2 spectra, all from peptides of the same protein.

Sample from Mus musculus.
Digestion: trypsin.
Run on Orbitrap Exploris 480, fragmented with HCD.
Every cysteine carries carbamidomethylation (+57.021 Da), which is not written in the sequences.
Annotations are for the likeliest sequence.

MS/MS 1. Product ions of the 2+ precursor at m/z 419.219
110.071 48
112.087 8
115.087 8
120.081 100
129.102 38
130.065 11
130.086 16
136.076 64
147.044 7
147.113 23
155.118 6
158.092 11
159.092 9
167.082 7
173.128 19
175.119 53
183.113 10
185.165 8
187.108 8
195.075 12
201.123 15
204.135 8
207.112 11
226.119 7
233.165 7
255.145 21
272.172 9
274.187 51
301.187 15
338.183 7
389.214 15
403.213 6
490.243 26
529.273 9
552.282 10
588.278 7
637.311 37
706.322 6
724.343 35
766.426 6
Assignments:
  112.087 R-NH3 immonium
  120.081 F immonium
  158.092 y_1-NH3
  173.128 a_2
  175.119 y_1
  183.113 b_2-H2O
  201.123 b_2
  255.145 y_2-NH3
  272.172 y_2
  403.213 y_3
  490.243 y_4
  637.311 y_5
  724.343 y_6
Candidates, best first:
1. LSFSMPR (almost certain, 99%)

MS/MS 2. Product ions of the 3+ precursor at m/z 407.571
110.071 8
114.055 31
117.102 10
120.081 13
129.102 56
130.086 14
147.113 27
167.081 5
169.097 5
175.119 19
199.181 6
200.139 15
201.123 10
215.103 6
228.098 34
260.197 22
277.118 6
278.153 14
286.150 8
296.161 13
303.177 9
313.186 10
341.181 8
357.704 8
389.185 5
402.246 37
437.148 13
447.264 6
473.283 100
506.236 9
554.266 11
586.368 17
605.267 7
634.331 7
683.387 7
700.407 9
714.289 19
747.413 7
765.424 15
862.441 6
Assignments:
  110.071 H immonium
  129.102 y_1-H2O
  130.086 y_1-NH3
  147.113 y_1
  215.103 b_2
  260.197 y_2
  447.264 y_8^2
  747.413 b_7
  765.424 y_7
Candidates, best first:
1. VDLKGPHVDLK (almost certain, 99%)

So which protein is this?
AHNAK nucleoprotein 2 (Ahnak2, A0A7N9VR94).